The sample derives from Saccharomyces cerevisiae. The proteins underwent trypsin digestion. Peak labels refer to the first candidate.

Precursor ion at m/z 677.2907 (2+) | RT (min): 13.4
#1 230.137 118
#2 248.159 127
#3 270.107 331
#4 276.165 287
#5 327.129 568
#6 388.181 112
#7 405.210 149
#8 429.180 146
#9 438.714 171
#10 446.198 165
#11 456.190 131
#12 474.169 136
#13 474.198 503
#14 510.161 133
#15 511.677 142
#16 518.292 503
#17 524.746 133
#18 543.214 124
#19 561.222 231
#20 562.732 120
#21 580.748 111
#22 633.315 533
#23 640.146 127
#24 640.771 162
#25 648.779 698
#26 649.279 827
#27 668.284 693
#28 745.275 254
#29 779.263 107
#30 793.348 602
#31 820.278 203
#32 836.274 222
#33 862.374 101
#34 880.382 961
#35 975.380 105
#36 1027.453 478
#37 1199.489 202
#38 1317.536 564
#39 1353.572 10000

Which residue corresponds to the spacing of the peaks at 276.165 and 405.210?
The gap equals 129.045 and corresponds to glutamate (E), which has a residue mass of 129.043.

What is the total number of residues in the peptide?
Residues: 12.

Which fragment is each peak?
- y(2), 276.165
- y(3), 405.210
- y(4), 518.292
- y(5), 633.315
- y(6), 793.348
- y(7), 880.382
- y(8), 1027.453
- y(10), 1199.489
- y(11)++, 648.779
- b(4), 327.129
- b(5), 474.198
- b(6), 561.222
- b(8), 836.274
- y(3)-NH3, 388.181
- y(7)-H2O, 862.374
- y(9)-H2O++, 562.732
- b(5)-H2O, 456.190
- b(6)-H2O, 543.214
- prec-H2O++, 668.284
- prec, 1353.572
- PGD internal, 270.107
- DFSC[Carbamidomethyl] internal, 510.161
- y(11)++ 13C, 649.279

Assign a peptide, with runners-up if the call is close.
GPGDFSC[Carbamidomethyl]DLETR
Conf.: near certain

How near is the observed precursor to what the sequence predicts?
Using the theoretical m/z of 677.2906, one obtains an error of +0.1 ppm.